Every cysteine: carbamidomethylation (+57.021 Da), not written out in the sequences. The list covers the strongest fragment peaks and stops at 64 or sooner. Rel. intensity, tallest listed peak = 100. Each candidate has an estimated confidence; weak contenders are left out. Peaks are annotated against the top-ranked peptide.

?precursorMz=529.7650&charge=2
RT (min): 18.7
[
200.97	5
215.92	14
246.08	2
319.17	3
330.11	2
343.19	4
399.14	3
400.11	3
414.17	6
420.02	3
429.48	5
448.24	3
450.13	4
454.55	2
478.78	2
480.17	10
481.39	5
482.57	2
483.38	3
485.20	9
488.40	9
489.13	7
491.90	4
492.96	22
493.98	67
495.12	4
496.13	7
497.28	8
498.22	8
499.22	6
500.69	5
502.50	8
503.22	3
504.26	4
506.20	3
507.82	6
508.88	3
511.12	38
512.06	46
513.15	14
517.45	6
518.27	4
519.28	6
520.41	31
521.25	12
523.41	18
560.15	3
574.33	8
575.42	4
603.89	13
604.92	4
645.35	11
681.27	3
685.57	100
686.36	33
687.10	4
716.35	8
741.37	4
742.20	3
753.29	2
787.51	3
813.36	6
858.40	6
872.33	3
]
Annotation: 246.08 -> y2 +AR, 503.22 -> y5 +DAA, 574.33 -> y6 +A, 645.35 -> y7 +A, 716.35 -> y8 +A, 858.40 -> y10 +AA, 493.98 -> y11²⁺ +E, 200.97 -> b2 +AE, 343.19 -> b4 +AA, 414.17 -> b5 +A, 485.20 -> b6 +A, 813.36 -> b10, 520.41 -> p-H2O²⁺
Match: AEAAAAADAAAR
Chance of being right: 0.99
Lower-ranked matches: none found
Modifications: none
Molecular formula: C42H71N15O17
Monoisotopic mass: 1057.5152 Da
Precursor error: +0.2 ppm
Share of listed intensity explained: 25%
Cleavages seen: 7 of 11
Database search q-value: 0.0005
Precursor neutral mass: 1057.515 Da

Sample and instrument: The proteins had been digested by trypsin. The peptide ions were fragmented by CID. Expect fragment mass errors of up to 0.5 m/z.